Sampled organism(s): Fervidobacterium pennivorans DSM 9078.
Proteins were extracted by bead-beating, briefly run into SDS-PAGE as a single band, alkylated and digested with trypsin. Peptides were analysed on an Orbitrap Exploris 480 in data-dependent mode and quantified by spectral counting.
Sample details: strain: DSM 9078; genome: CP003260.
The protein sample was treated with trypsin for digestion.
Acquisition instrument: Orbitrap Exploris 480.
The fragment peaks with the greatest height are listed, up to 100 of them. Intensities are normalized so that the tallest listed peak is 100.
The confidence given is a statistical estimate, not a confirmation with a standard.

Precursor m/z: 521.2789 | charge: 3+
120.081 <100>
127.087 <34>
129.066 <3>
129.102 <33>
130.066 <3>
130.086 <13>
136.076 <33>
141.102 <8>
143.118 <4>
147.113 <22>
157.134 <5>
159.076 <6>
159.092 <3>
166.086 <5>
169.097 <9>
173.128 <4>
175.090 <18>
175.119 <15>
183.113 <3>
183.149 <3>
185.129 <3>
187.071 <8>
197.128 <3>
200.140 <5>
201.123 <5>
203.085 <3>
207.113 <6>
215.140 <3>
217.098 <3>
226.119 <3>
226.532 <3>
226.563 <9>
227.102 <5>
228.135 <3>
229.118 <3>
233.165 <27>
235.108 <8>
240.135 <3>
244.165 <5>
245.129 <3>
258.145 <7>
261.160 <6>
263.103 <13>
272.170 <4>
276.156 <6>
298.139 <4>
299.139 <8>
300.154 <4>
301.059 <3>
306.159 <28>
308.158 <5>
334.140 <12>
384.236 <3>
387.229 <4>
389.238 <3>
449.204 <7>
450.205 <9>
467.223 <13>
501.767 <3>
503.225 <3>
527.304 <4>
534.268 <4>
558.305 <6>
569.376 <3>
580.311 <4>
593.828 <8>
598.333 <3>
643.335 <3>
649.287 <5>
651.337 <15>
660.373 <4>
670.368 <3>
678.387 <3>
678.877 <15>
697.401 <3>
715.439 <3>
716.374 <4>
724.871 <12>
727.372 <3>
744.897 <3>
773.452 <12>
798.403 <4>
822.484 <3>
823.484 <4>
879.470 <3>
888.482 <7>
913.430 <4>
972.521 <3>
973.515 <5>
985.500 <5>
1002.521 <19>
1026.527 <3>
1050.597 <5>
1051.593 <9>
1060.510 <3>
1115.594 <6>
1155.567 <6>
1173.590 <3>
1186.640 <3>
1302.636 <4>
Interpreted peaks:
y1 147.113
y2 276.156
y3 389.238
y5 660.373
y6 773.452
y6^2 387.229
y7 888.482
y8 1002.521
y8^2 501.767
y9 1115.594
y9^2 558.305
y10 1186.640
y10^2 593.828
y11^2 651.337
y12^2 724.871
b2 261.160
b10 1173.590
y1-H2O 129.102
y1-NH3 130.086
y2-H2O 258.145
y2-NH3^2 130.066
y5-NH3 643.335
y8-NH3 985.500
b10-H2O 1155.567
a2 233.165
internal DAL 300.154
internal FDA 334.140
imm F 120.081
First choice: IFDALNDIRN(deam)LEK, 0.99
PTMs: deamidation on N10
Molecular formula: C69H112N18O23
Error: +0.1 ppm
Share of listed intensity explained: 44%
Cleavages seen: 11 of 12
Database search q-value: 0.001
Source protein: Pyruvate/oxaloacetate carboxyltransferase (Ferpe_2028, H9UEY2)
Location: 116-128
Protein's organism: Fervidobacterium pennivorans
Neutral mass: 1560.815 Da